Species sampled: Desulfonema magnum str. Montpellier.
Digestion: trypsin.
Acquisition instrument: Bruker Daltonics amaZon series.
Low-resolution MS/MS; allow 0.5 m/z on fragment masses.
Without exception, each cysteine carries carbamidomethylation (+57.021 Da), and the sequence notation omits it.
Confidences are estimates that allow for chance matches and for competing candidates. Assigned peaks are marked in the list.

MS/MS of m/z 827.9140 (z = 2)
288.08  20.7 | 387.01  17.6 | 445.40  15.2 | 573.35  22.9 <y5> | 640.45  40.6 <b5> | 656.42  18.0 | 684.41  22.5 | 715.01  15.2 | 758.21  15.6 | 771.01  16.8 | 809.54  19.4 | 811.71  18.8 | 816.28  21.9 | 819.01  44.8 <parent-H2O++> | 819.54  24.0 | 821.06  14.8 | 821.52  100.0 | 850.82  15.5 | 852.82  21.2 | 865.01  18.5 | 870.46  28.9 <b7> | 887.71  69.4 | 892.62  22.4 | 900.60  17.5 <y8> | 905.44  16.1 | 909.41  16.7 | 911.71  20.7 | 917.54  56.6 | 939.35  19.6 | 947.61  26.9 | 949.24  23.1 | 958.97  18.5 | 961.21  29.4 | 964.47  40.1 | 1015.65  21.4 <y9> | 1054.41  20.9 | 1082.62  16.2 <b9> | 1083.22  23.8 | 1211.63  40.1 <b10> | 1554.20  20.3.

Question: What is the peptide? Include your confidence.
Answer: DFTYIDDIVEGVIR
How sure: 0.99

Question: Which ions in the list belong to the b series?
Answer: b5, b7, b9 and b10.

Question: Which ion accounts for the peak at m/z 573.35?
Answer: m/z 573.35 is y5: the last 5 residues (EGVIR), charge 1+.

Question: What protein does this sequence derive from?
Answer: NADH dehydrogenase domain-containing protein (dnm_059590, A0A975BQW3), residues 220 to 233.